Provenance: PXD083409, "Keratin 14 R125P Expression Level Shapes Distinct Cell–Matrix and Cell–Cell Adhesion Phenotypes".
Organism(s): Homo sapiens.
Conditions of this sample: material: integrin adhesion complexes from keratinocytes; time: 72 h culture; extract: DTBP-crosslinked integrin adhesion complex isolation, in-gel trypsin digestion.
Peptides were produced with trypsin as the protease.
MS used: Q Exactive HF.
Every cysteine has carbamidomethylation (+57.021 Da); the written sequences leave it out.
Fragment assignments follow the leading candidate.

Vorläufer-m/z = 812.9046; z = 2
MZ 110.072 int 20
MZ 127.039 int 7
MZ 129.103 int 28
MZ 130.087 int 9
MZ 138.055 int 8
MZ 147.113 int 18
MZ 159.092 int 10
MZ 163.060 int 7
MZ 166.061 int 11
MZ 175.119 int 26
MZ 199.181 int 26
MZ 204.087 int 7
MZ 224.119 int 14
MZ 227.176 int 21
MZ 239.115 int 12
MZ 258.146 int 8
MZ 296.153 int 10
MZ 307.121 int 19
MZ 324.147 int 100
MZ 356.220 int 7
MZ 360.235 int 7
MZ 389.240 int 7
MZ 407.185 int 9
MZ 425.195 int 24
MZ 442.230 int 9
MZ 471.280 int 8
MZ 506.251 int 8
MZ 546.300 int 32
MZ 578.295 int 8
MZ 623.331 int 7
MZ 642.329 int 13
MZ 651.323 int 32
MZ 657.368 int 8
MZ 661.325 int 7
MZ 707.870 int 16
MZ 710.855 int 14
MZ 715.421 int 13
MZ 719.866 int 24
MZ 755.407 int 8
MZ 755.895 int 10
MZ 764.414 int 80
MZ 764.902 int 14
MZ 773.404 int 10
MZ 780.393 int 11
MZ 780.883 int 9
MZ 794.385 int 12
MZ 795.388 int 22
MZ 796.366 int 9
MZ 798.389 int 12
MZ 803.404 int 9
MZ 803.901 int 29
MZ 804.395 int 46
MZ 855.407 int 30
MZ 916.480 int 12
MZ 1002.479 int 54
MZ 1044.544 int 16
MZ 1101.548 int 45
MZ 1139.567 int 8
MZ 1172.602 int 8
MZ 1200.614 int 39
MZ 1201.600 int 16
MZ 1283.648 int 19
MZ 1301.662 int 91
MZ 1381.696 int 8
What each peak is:
175.12 → y1
360.24 → y3
546.30 → y5
661.33 → y6
798.39 → y7
855.41 → y8
1002.48 → y9
1101.55 → y10
1200.61 → y11
1301.66 → y12
719.87 → y13^2
324.15 → b2
425.20 → b3
623.33 → b5
1283.65 → y12-18
642.33 → y12-18^2
710.86 → y13-18^2
407.19 → b3-18
506.25 → b4-18
296.15 → a2
803.90 → precursor-18^2
804.40 → precursor-17^2
239.12 → internal-HT
258.15 → internal-EK
110.07 → immonium H
159.09 → immonium W
Top hit: WHTVVFGHDGEKGR, probability 99%
Mods: none
Formula: C73H105N23O20
Error: +2.5 ppm
Matched intensity: 56%
Source protein: Laminin subunit alpha-3 (LAMA3, Q16787)
Position in protein: 3068-3081
Taxon: Homo sapiens
Measured neutral mass: 1623.795 Da
Residues whose order the peaks leave open: G10-E11, K12-G13